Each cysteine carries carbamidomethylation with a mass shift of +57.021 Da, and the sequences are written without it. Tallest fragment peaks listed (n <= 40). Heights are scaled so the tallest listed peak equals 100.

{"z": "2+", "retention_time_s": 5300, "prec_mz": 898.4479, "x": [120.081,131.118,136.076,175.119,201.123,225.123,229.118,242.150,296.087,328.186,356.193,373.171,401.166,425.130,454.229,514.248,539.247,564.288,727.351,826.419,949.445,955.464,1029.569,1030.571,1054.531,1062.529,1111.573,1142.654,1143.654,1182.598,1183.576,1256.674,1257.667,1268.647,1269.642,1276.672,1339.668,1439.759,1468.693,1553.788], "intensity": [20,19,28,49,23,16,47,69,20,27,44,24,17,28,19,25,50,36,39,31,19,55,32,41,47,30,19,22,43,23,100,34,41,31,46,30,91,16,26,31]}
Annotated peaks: 120.081: immonium F, 136.076: immonium Y, 175.119: y1+, 201.123: a2+, 229.118: b2+, 328.186: b3+, 401.166: int DVEG, 514.248: b5+, 564.288: y5+, 727.351: y6+, 826.419: y7+, 955.464: y8+, 1054.531: y9+, 1183.576: y10+, 1339.668: y12+, 1468.693: y13+
Likeliest peptide: IDVEGVEVEVYGFGQR, confident
Modifications: none; Molecular formula: C80H122N20O27; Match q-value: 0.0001; Neutral mass: 1794.881 Da; Order not fixed by the main ion series: I1-D2, G12-Q15

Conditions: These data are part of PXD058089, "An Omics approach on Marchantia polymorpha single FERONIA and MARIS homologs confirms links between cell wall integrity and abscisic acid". Derived from Marchantia polymorpha. Digestion enzyme: trypsin. Mass spectrometer: Q Exactive Plus. Fragmentation method: HCD.